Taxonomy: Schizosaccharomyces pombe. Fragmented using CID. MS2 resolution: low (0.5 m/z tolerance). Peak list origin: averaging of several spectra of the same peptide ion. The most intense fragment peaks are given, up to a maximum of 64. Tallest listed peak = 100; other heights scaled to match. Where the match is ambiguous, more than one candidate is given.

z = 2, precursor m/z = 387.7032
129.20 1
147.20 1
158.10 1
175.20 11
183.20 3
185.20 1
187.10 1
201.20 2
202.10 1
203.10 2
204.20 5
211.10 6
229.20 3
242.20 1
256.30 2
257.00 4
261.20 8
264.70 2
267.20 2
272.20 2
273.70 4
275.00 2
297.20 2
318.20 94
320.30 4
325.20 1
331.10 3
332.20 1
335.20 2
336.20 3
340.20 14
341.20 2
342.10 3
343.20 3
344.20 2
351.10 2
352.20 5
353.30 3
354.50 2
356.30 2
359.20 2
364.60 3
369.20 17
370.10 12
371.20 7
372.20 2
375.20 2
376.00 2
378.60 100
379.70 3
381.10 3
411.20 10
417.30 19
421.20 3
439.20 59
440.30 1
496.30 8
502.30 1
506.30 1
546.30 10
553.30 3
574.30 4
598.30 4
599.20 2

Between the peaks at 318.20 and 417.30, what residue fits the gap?
They sit 99.10 apart, and that matches valine (V) (residue mass 99.07).

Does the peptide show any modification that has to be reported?
No, none.

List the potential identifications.
EVEVGGGK
Confidence in the match: very high

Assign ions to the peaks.
204.20 y2 | 211.10 b2-18 | 229.20 b2 | 261.20 y3 | 273.70 y6^2+ | 318.20 y4 | 340.20 b3-18 | 378.60 parent-18^2+ | 417.30 y5 | 439.20 b4-18 | 440.30 b4-18 isotope | 496.30 b5-18 | 546.30 y6 | 553.30 b6-18

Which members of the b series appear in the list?
b2.

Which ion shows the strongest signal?
m/z: 378.60 | Ion: parent-18^2+ | Description: the whole peptide after loss of water

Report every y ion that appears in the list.
y2, y3, y4, y5 and y6.